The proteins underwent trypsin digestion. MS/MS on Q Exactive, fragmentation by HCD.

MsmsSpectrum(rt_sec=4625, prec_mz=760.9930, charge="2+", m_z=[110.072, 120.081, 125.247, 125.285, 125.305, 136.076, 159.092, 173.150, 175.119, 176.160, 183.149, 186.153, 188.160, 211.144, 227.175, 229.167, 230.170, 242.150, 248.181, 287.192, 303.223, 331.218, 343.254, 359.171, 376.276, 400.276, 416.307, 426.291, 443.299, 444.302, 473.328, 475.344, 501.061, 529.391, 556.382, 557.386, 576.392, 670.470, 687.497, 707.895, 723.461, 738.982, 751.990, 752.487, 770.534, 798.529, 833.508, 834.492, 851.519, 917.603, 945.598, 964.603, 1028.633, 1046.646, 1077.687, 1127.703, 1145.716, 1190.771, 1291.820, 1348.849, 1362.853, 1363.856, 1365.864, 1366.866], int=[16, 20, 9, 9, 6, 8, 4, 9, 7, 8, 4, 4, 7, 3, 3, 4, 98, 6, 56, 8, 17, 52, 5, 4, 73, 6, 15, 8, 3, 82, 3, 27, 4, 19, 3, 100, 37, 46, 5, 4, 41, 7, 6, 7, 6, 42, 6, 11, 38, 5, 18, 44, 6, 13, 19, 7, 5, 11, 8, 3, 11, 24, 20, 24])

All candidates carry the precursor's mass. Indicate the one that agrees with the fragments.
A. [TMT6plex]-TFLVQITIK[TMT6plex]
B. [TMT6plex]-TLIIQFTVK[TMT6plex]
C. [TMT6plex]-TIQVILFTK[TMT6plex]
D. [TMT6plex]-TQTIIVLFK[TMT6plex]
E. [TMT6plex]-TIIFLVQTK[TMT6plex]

Answer B: [TMT6plex]-TLIIQFTVK[TMT6plex].

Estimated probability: 99%
Peak identities:
y1: 376.276
y2: 475.344
y3: 576.392
y4: 723.461
y5: 851.519
y6: 964.603
y7: 1077.687
y8: 1190.771
b1: 331.218
b2: 444.302
b3: 557.386
b4: 670.470
b5: 798.529
b6: 945.598
b7: 1046.646
b8: 1145.716
y5-H2O: 833.508
y5-NH3: 834.492
b2-H2O: 426.291
b7-H2O: 1028.633
b8-H2O: 1127.703
a1: 303.223
a2: 416.307
a3: 529.391
a5: 770.534
a6: 917.603
precursor-H2O++: 751.990
precursor-NH3++: 752.487
int LI: 227.175
int IQ: 242.150
immonium F: 120.081
whole tag: 230.170